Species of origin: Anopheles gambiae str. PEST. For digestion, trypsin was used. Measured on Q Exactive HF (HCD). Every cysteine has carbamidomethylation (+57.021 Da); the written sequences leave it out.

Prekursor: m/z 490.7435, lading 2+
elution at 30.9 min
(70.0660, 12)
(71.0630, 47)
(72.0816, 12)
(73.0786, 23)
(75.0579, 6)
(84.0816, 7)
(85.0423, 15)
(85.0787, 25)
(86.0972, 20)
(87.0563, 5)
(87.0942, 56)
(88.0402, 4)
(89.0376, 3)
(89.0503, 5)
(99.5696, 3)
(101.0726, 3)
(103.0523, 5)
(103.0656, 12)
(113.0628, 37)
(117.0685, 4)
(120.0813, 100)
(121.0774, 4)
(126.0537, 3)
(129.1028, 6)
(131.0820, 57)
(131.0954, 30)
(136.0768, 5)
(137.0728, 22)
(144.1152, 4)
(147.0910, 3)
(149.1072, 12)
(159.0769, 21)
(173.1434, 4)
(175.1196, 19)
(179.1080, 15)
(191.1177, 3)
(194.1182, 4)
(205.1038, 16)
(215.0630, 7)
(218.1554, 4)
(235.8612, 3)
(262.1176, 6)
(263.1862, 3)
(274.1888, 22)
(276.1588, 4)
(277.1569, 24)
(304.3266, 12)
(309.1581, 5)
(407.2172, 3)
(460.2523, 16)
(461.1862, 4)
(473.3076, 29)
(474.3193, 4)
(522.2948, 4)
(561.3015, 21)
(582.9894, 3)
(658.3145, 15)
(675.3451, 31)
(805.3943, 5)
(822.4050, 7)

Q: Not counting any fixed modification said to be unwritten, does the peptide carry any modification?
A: No reportable modification.

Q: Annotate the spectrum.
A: [(72.0816, "imm. V"), (87.0563, "imm. N"), (120.0813, "imm. F"), (131.0820, "a2+"), (159.0769, "b2+"), (175.1196, "y1+"), (274.1888, "y2+"), (460.2523, "y4+"), (561.3015, "y5+"), (658.3145, "y6-NH3+"), (675.3451, "y6+"), (805.3943, "y7-NH3+")]

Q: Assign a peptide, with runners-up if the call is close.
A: SAFNTGEVR 0.99